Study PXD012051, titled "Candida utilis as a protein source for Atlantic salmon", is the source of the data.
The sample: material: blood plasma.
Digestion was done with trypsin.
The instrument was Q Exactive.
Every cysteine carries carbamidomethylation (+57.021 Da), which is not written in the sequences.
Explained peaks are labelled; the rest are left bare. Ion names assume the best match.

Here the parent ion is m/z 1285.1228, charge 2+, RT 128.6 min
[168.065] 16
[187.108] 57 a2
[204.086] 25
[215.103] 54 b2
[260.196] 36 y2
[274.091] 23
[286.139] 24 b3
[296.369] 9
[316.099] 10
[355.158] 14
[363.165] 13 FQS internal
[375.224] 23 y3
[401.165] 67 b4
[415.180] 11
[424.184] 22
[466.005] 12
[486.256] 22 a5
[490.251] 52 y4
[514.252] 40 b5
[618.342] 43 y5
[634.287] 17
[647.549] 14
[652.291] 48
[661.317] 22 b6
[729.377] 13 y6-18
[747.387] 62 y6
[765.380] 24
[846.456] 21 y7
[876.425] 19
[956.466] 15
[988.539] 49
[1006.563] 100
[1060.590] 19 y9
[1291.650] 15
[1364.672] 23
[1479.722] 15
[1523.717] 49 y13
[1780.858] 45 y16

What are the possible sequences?
DVADLFQSAVCSSETLVEKN[+0.9840]DLK (very strong)

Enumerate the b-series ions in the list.
b2, b3, b4, b5 and b6.

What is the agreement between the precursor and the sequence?
The error is +1.8 ppm, given a calculated m/z of 1285.1205.